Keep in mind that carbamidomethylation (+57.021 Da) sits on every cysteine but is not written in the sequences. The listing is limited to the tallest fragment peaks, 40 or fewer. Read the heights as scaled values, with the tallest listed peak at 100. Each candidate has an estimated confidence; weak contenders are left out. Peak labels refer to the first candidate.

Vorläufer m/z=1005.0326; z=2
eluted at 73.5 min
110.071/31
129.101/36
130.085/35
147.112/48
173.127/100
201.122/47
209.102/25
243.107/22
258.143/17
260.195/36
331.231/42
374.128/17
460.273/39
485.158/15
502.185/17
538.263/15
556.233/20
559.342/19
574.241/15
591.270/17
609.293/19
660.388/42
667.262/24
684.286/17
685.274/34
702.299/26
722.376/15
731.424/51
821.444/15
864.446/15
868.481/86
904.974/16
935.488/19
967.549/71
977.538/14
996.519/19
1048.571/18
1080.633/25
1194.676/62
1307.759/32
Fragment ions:
ion	m/z
Imm-H	110.07
y1-H2O	129.10
y1-NH3	130.09
y1	147.11
a2	173.13
b2	201.12
int. HA	209.10
int. NQ	243.11
b3	258.14
y2	260.20
y3	331.23
int. GSDN	374.13
y4	460.27
b6-H2O	556.23
y5	559.34
b6	574.24
y6	660.39
b7-H2O	684.29
b7-NH3	685.27
b7	702.30
y7	731.42
y8	868.48
y17++	904.97
y9	967.55
p-NH3++	996.52
y10	1080.63
y11	1194.68
y12	1307.76
First choice: SLGSDNQINIVHATVEALK (prob. 0.99)
Modified residues: none; Chemical formula: C86H145N25O30; Calculated monoisotopic mass: 2008.0589 Da; Error: -4.1 ppm; Explained intensity: 84%; Order not fixed by the main ion series: S1-L2, S4-N6

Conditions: This sample is of Streptomyces coelicolor A3(2) origin. The sample: strain: A3(2); material: 70S ribosome fraction; genotype: wblC deletion mutant; treatment: tetracycline; dose: 0.25 µg/ml; time: 2 h. Proteolysis was carried out with trypsin. Setup: Q Exactive, HCD.